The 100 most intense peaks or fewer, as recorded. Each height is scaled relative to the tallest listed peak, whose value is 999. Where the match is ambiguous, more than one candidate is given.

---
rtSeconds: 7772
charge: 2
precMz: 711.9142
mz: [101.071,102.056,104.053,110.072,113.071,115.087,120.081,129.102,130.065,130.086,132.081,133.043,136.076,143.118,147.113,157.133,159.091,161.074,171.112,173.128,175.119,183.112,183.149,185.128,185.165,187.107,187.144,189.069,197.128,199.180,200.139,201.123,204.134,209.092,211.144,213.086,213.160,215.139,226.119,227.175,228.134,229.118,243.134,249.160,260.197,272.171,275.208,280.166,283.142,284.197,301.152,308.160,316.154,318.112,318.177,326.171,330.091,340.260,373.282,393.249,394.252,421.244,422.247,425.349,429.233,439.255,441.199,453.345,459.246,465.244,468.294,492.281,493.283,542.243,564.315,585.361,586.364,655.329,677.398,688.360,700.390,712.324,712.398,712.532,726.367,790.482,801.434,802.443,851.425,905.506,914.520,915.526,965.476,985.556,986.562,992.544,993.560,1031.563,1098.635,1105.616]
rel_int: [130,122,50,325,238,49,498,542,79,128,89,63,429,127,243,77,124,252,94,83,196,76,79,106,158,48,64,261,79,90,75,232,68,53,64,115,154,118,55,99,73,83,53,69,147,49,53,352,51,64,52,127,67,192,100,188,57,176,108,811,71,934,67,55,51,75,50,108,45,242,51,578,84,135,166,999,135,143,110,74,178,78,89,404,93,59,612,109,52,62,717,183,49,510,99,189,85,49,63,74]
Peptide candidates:
  QPVLAITDPDIIK | 0.99
Chemical formula: C65H111N15O20
Theoretical neutral mass: 1421.8130 Da
Precursor mass error: +0.6 ppm
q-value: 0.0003
Source protein: Cytochrome P450 3A13 (Cyp3a13, Q64464)
Order not fixed by the main ion series: Q1-P2, P9-D10
Fragment assignments:
101.071  a1+
129.102  y1-H2O+
130.086  y1-NH3+
147.113  y1+
209.092  b2-NH3+
226.119  b2+
260.197  y2+
284.197  internal VLA
308.160  b3-NH3+
326.171  internal PDI
373.282  y3+
421.244  b4-NH3+
422.247  b4-NH3+ isotope
439.255  internal PDII
441.199  internal DPDI
492.281  b5-NH3+
493.283  b5-NH3+ isotope
585.361  y5+
586.364  y5+ isotope
700.390  y6+
801.434  y7+
802.443  y7+ isotope
914.520  y8+
915.526  y8+ isotope
985.556  y9+
986.562  y9+ isotope
1098.635  y10+
Another precursor seems to contribute: GMELSDLIVFNGK (2+, m/z 711.87): b2+ 189.069, y2+ 204.134, b3+ 318.112, y3+ 318.177, y4+ 465.244, y5+ 564.315, y6+ 677.398, y7+ 790.482, y8+ 905.506, y9+ 992.544

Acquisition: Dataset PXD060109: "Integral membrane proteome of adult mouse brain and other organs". Derived from Mus musculus. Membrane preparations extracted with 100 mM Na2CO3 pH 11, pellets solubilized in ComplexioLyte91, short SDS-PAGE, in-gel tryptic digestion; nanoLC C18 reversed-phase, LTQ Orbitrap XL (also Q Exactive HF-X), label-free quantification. Experimental condition: genotype: wild type; material: intestine; extract: integral membrane fraction (carbonate-extracted); time: adult. Cleavage enzyme: trypsin.